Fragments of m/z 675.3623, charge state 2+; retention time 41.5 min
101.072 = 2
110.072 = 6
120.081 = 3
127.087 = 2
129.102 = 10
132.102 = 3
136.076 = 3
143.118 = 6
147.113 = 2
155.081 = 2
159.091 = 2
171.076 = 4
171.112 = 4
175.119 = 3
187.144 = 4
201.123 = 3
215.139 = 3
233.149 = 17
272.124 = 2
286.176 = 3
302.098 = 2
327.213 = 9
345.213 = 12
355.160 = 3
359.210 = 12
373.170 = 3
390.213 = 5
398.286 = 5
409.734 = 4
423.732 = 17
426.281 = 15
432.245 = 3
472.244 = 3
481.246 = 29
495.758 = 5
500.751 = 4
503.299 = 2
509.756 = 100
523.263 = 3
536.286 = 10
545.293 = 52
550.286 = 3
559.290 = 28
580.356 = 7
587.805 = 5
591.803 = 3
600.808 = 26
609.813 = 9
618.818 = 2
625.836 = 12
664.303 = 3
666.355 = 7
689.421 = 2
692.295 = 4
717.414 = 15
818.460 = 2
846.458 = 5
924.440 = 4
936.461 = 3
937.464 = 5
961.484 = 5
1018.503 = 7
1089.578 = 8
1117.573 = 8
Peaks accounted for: [(110.072, "Imm-H"), (127.087, "PG-CO internal"), (132.102, "y_1"), (143.118, "a_2"), (155.081, "PG internal"), (171.112, "b_2"), (201.123, "VT internal"), (215.139, "y_2-H2O"), (233.149, "y_2"), (272.124, "DGV internal"), (302.098, "EDG internal"), (327.213, "b_3"), (359.210, "b_7²⁺"), (373.170, "DGVT internal"), (398.286, "a_4"), (423.732, "b_8²⁺"), (426.281, "b_4"), (472.244, "b_9-H2O²⁺"), (481.246, "b_9²⁺"), (500.751, "b_10-H2O²⁺"), (509.756, "b_10²⁺"), (550.286, "b_11-H2O²⁺"), (559.290, "b_11²⁺"), (580.356, "b_6"), (600.808, "b_12-H2O²⁺"), (609.813, "b_12²⁺"), (666.355, "parent-H2O²⁺"), (689.421, "a_7"), (717.414, "b_7"), (818.460, "a_8"), (846.458, "b_8"), (924.440, "y_9"), (961.484, "b_9"), (1018.503, "b_10"), (1089.578, "a_11"), (1117.573, "b_11")]
Hits:
* AVRVPGHEDGVTI 99%
PTMs: none | Calculated monoisotopic mass: 1348.7099 Da | Intensity explained: 69% | Backbone bonds with an ion: 10 of 12 | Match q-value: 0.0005 | Source protein: Tenascin-X (TNXB, P22105) | Species: Homo sapiens | Observed mass: 1348.710 Da | Specificity: one end was not made by the enzyme | Order taken from the database: A1-V2, P5-G6

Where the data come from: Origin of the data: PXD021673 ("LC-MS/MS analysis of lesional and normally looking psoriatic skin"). The sample was prepared from Homo sapiens. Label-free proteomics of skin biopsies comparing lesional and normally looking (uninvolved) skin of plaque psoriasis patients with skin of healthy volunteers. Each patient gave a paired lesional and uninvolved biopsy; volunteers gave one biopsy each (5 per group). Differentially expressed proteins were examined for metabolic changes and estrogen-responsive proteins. The digesting enzyme was trypsin. Recorded with HCD fragmentation (instrument: Q Exactive).